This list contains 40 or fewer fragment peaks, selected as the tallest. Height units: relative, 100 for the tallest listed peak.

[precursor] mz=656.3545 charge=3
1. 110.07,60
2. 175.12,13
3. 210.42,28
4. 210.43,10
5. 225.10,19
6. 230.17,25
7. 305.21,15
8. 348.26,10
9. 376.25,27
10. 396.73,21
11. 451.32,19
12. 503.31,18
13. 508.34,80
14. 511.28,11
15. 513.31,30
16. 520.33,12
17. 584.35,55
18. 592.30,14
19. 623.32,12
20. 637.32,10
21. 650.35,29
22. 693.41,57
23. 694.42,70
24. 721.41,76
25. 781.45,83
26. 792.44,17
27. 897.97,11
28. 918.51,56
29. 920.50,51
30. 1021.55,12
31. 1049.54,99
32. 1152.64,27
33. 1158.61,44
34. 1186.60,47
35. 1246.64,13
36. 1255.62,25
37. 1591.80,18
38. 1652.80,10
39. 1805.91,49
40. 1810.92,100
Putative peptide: [TMTpro]-AHAHAQEHSWGK[TMTpro]
Match probability: 99%
Lower-ranked matches: none
Elemental formula: C75[13C]14H133N23[15N]4O23 | Error: -0.1 ppm | Matched intensity: 75% | Protein: Acyl-coenzyme A amino acid N-acyltransferase 2 (LOC103064477, A0A9F5N2Y5) | Residues: 430-441 | Species: Python bivittatus | Order not shown by the fragments: none
Marked peaks: 451.32 (y1), 508.34 (y2), 694.42 (y3), 781.45 (y4), 918.51 (y5), 1246.64 (y8), 1591.80 (y11), 376.25 (b1), 513.31 (b2), 584.35 (b3), 721.41 (b4), 792.44 (b5), 396.73 (b5++), 920.50 (b6), 1049.54 (b7), 1186.60 (b8), 637.32 (b9++), 1255.62 (b9-H2O), 348.26 (a1), 693.41 (a4), 1021.55 (a7), 1158.61 (a8), 650.35 (parent-H2O+++), 225.10 (int HS), 110.07 (imm. H), 305.21 (cleaved tag)

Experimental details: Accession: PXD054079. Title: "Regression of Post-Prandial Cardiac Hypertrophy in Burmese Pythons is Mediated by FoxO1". Organism of origin: Python bivittatus. Experimental condition: material: heart ventricle tissue; mixed: pooled feeding timepoints (TMT multiplex). Digestion enzyme: trypsin. Instrument of acquisition: Q Exactive HF-X. Fragments with a clear isotope pattern were recalculated as singly charged ions.